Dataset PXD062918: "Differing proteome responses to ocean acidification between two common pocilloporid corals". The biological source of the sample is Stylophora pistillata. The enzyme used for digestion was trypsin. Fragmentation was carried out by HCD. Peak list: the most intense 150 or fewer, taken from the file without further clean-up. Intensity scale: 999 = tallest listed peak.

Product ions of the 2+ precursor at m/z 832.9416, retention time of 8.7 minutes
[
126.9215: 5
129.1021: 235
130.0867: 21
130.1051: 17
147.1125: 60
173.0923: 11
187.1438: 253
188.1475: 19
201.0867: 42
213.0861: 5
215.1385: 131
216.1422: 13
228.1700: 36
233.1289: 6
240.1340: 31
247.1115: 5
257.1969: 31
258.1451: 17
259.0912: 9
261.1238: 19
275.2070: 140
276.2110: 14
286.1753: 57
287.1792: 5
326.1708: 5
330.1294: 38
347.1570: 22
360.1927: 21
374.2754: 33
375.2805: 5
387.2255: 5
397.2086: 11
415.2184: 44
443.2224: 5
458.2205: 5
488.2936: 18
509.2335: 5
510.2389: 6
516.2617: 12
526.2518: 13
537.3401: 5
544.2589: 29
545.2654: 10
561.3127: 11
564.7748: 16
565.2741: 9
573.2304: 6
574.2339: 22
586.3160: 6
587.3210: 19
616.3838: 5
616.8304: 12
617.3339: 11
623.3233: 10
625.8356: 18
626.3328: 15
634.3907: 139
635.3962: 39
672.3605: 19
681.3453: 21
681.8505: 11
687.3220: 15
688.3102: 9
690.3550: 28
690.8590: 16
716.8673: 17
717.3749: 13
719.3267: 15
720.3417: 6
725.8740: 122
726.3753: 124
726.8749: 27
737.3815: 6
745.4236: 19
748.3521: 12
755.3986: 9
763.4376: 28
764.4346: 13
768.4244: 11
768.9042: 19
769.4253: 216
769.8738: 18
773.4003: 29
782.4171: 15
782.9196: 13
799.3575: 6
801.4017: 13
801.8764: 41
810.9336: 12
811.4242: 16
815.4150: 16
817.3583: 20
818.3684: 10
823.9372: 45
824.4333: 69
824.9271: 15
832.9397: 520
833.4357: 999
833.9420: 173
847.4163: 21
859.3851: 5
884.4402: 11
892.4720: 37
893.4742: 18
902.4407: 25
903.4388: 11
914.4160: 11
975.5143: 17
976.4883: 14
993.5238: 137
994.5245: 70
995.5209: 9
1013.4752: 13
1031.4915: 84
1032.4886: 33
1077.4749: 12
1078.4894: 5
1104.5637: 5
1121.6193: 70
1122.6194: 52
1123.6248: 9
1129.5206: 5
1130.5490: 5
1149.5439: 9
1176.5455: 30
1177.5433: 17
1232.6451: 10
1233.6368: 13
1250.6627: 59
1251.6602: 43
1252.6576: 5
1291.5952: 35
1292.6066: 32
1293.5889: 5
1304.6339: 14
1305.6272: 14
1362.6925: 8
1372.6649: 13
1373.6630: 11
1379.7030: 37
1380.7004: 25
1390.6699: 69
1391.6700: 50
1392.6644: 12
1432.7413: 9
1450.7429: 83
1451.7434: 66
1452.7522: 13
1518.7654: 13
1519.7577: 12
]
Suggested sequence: TIAEEKTEEPYVKK
Conf.: near certain, 99%
Molecular formula: C74H121N17O26 | Calculated mass: 1663.8669 Da | Precursor error: +1.1 ppm | Bonds covered: 13 of 13 | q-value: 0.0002 | Protein: Cytochrome c oxidase subunit 4 isoform 2, mitochondrial (COX4I2, A0A2B4RX66) | Measured neutral mass: 1663.869 Da | Order taken from the database: none
Ions assigned: y_1-H2O+ at 129.1021 | y_1-NH3+ at 130.0867 | y_1-H2O+ M+1 at 130.1051 | y_1+ at 147.1125 | AE-CO internal at 173.0923 | a_2+ at 187.1438 | a_2+ M+1 at 188.1475 | AE internal at 201.0867 | b_2+ at 215.1385 | b_2+ M+1 at 216.1422 | VK internal at 228.1700 | PY-CO internal at 233.1289 | EK-H2O internal at 240.1340 | y_2-H2O+ at 257.1969 | EK internal at 258.1451 | EE internal at 259.0912 | PY internal at 261.1238 | y_2+ at 275.2070 | y_2+ M+1 at 276.2110 | b_3+ at 286.1753 | b_3+ M+1 at 287.1792 | AEE internal at 330.1294 | PYV internal at 360.1927 | y_3+ at 374.2754 | y_3+ M+1 at 375.2805 | a_4+ at 387.2255 | b_4-H2O+ at 397.2086 | b_4+ at 415.2184 | AEEK internal at 458.2205 | a_5+ at 516.2617 | b_5-H2O+ at 526.2518 | y_4+ at 537.3401 | b_5+ at 544.2589 | b_5+ M+1 at 545.2654 | y_9++ at 561.3127 | b_10++ at 564.7748 | b_10++ M+1 at 565.2741 | y_10-H2O++ at 616.8304 | y_10-H2O++ M+1 at 617.3339 | y_10++ at 625.8356 | y_10++ M+1 at 626.3328 | y_5+ at 634.3907 | y_5+ M+1 at 635.3962 | b_6+ at 672.3605 | y_11-H2O++ at 681.3453 | y_11-H2O++ M+1 at 681.8505 | b_12-NH3++ at 687.3220 | y_11++ at 690.3550 | y_11++ M+1 at 690.8590 | y_12-H2O++ at 716.8673 | y_12-H2O++ M+1 at 717.3749 | y_12++ at 725.8740 | y_12++ M+1 at 726.3753 | y_12++ M+2 at 726.8749 | y_6-H2O+ at 745.4236 | b_7-H2O+ at 755.3986 | y_6+ at 763.4376 | y_6+ M+1 at 764.4346 | b_7+ at 773.4003 | y_13++ at 782.4171 | y_13++ M+1 at 782.9196 | precursor-H2O++ at 823.9372 | precursor-NH3++ at 824.4333 | precursor++ at 832.9397 | precursor++ M+1 at 833.4357 | precursor++ M+2 at 833.9420 | b_8-H2O+ at 884.4402 | y_7+ at 892.4720 | y_7+ M+1 at 893.4742 | b_8+ at 902.4407 | b_8+ M+1 at 903.4388 | y_8-H2O+ at 975.5143 | y_8-NH3+ at 976.4883 | y_8+ at 993.5238 | y_8+ M+1 at 994.5245 | y_8+ M+2 at 995.5209 | b_9-H2O+ at 1013.4752 | b_9+ at 1031.4915 | b_9+ M+1 at 1032.4886 | y_9+ at 1121.6193 | y_9+ M+1 at 1122.6194 | y_9+ M+2 at 1123.6248 | y_10-H2O+ at 1232.6451 | y_10-NH3+ at 1233.6368 | y_10+ at 1250.6627 | y_10+ M+1 at 1251.6602 | y_10+ M+2 at 1252.6576 | b_11+ at 1291.5952 | b_11+ M+1 at 1292.6066 | b_12-H2O+ at 1372.6649 | b_12-H2O+ M+1 at 1373.6630 | y_11+ at 1379.7030 | y_11+ M+1 at 1380.7004 | b_12+ at 1390.6699 | b_12+ M+1 at 1391.6700 | b_12+ M+2 at 1392.6644 | y_12-H2O+ at 1432.7413 | y_12+ at 1450.7429 | y_12+ M+1 at 1451.7434 | y_12+ M+2 at 1452.7522 | b_13+ at 1518.7654 | b_13+ M+1 at 1519.7577